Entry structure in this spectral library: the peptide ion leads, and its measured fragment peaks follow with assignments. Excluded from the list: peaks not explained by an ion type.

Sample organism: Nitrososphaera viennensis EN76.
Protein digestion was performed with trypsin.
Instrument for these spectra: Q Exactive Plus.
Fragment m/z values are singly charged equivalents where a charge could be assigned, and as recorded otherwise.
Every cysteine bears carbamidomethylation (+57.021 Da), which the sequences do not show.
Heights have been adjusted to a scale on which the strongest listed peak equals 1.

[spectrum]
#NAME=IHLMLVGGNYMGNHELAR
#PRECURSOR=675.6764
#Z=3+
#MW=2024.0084
Mass, Height, Ion
175.119, 0.11, y1
185.164, 0.06, internal LV-CO
213.159, 0.02, internal LV
217.137, 0.26, internal LM-CO
223.156, 0.20, a2
229.092, 0.06, internal GGN
245.132, 0.36, internal LM
246.156, 0.08, y2
251.150, 1.00, b2
344.200, 0.02, internal MLV
358.215, 0.13, internal LML
359.238, 0.09, y3
364.234, 0.44, b3
382.191, 0.02, internal HLM
464.225, 0.06, y8++
467.280, 0.01, a4
488.283, 0.08, y4
495.272, 0.12, b4
545.762, 0.01, y9++
580.366, 0.01, a5
608.358, 0.04, b5
625.342, 0.09, y5
637.981, 0.01, y17+++
707.429, 0.06, b6
739.384, 0.06, y6
796.407, 0.48, y7
822.878, 0.01, y15-NH3++
927.445, 0.31, y8
935.510, 0.08, b9
1090.504, 0.08, y9
1204.539, 0.05, y10
1261.577, 0.05, y11
1301.571, 0.04, y12-NH3
1318.599, 0.64, y12
1417.660, 0.28, y13
1530.740, 0.08, y14
1661.787, 0.06, y15
P(correct): 99%

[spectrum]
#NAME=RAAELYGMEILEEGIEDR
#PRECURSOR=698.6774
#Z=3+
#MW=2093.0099
Mass, Height, Ion
175.119, 0.17, y1
290.145, 0.07, y2
589.293, 0.55, y5
704.372, 0.12, b6
718.341, 0.45, y6
761.395, 0.31, b7
847.382, 0.55, y7
960.466, 0.51, y8
1021.477, 1.00, b9
1134.569, 0.08, b10
P(correct): 99%

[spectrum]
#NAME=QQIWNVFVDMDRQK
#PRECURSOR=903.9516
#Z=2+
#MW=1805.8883
Mass, Height, Ion
129.102, 0.27, y1-H2O
147.113, 0.09, y1
159.092, 0.33, imm(W)
239.113, 0.34, b2-H2O
240.098, 0.41, b2-NH3
257.125, 0.67, b2
301.129, 0.09, internal WN
352.199, 0.28, b3-H2O
353.184, 0.35, b3-NH3
370.208, 0.32, b3
431.272, 0.12, y3
538.279, 0.05, b4-H2O
539.264, 0.11, b4-NH3
677.338, 0.39, y5
752.377, 0.27, b6-NH3
792.369, 0.32, y6
891.432, 0.29, y7
895.452, 0.30, precursor-NH3++
1038.509, 1.00, y8
1137.570, 0.22, y9
1251.620, 0.39, y10
1437.696, 0.90, y11
1550.795, 0.11, y12
1551.785, 0.19, y12 iso1
P(correct): 99%